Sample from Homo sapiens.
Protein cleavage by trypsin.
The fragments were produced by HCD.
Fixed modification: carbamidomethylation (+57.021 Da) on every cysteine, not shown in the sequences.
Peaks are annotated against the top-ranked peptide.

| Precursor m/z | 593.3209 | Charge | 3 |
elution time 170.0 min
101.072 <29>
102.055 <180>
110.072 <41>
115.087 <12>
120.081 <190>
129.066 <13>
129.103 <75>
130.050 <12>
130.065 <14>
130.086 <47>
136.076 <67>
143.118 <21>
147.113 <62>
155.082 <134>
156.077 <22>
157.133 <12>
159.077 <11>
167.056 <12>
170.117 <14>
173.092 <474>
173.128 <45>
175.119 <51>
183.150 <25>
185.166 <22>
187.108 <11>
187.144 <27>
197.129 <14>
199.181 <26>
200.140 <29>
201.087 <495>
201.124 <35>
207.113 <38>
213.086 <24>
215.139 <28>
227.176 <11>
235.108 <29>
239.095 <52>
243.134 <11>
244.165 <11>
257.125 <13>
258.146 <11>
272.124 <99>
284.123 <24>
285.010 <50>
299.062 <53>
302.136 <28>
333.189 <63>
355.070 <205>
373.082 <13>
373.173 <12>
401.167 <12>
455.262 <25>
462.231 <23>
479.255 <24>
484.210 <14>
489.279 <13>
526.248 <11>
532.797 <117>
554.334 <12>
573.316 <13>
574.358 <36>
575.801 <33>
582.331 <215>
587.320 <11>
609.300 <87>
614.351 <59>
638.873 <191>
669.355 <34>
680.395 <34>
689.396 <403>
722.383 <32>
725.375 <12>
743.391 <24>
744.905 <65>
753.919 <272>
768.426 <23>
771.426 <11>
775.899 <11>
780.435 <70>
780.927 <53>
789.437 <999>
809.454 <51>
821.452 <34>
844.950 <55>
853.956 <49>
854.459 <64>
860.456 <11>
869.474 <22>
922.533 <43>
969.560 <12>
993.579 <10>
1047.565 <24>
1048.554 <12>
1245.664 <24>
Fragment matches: imm(E) 102.055 | imm(F) 120.081 | internal-GT 159.077 | a2 173.092 | y1 175.119 | internal-VS 187.108 | internal-TL-28 187.144 | internal-TL-18 197.129 | b2 201.087 | internal-TL 215.139 | b3 272.124 | internal-AET-18 284.123 | internal-AET 302.136 | y3 333.189 | a4 373.173 | b4 401.167 | y4 462.231 | b9^2 479.255 | y8^2 489.279 | y9^2 532.797 | y10^2 582.331 | parent-18^3 587.320 | y5 609.300 | y11^2 638.873 | y12-18^2 680.395 | y12^2 689.396 | y6 722.383 | b14-17^2 743.391 | y13-18^2 744.905 | y13^2 753.919 | y14-18^2 780.435 | y14-17^2 780.927 | y14^2 789.437 | y7 821.452 | y15-18^2 844.950 | y15^2 853.956 | y15^2 M+1 854.459 | y9-17 1047.565
Proposed peptide: AEAETLVSRVLFEGTR - high
Elemental formula: C77H128N22O26 | Theoretical neutral mass: 1776.9370 Da | Precursor mass error: +2.2 ppm | Explained intensity: 72% | Species: Homo sapiens